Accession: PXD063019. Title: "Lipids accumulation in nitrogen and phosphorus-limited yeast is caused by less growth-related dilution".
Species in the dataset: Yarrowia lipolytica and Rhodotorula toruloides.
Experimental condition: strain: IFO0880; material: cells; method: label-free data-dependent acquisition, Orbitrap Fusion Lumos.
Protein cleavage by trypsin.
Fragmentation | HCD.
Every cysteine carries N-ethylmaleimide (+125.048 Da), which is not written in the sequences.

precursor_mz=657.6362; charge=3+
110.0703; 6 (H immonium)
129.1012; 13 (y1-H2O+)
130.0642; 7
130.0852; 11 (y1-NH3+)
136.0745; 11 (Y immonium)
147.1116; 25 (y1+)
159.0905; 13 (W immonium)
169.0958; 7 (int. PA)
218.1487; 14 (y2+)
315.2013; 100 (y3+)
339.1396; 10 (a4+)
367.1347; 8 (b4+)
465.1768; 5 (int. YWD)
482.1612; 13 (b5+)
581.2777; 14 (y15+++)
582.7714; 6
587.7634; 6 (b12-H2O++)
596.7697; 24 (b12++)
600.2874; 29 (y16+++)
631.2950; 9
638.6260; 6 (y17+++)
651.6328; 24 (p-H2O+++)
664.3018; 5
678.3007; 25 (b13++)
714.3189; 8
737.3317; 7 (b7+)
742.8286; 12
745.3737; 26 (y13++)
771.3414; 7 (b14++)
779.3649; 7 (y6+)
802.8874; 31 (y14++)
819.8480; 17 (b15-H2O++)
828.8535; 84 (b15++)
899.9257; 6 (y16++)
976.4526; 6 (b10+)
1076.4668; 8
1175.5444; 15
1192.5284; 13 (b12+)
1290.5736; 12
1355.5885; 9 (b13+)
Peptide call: GDGHDVRPAASEYWDPAK (99%)
Molecular formula: C86H123N25O29; Calculated monoisotopic mass: 1969.8919 Da; Precursor mass error: -2.6 ppm; Share of listed intensity explained: 88%; Protein: Carbamoyl phosphate synthase arginine-specific small chain (FGENESH: predicted gene_3.481, A0A0K3C8U1); Location: 182-199; Organism: Rhodotorula toruloides; Specificity: one end was not made by the enzyme; Residues whose order the peaks leave open: V6-R7, P8-A10, S11-E12